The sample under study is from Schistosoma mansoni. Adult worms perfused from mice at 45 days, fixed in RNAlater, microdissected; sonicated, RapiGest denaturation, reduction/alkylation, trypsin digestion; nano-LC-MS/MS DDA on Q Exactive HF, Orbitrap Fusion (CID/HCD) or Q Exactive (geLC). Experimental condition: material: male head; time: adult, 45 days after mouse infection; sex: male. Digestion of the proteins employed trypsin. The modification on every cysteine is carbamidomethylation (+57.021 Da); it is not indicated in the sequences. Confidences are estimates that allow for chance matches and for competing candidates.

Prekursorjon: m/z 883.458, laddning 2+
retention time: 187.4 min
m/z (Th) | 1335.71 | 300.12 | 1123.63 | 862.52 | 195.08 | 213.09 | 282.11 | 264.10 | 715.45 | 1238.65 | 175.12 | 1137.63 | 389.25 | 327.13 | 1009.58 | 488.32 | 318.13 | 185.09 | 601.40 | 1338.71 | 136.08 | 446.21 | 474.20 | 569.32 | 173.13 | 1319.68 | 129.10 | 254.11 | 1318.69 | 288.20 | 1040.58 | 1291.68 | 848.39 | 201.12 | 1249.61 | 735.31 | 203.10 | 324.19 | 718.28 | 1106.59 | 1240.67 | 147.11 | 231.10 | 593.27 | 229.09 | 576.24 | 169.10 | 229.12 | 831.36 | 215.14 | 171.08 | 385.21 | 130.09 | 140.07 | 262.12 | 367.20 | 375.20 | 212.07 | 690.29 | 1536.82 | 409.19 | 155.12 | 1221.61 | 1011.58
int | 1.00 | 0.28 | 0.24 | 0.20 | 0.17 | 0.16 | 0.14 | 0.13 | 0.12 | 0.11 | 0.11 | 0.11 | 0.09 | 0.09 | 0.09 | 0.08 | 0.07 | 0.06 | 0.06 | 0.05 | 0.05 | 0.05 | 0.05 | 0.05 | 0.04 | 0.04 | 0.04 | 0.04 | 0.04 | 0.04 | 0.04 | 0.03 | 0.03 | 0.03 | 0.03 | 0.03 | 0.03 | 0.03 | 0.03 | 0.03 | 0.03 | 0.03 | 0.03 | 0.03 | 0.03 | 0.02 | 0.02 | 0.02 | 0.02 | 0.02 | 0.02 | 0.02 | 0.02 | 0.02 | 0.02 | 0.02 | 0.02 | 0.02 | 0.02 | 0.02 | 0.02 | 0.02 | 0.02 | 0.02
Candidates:
  ETSLPDNFFNLVTLR [very strong]
Modified residues: none; Chemical formula: C80H124N20O25; Calculated mass: 1764.9046 Da; Share of listed intensity explained: 66%; Bonds covered: 13 of 14; Organism: Schistosoma mansoni
Marked peaks: 173.13 int(SL-CO) | 175.12 y1 | 201.12 int(SL) | 203.10 a2 | 213.09 b2-H2O | 215.14 int(TL) | 231.10 b2 | 262.12 int(NF) | 288.20 y2 | 300.12 b3-H2O | 318.13 b3 | 327.13 int(PDN) | 375.20 int(FNL) | 389.25 y3 | 409.19 int(NFF) | 474.20 int(PDNF) | 488.32 y4 | 601.40 y5 | 715.45 y6 | 735.31 int(PDNFFN) | 862.52 y7 | 1009.58 y8 | 1106.59 y9-NH3 | 1123.63 y9 | 1238.65 y10 | 1318.69 y11-NH3 | 1335.71 y11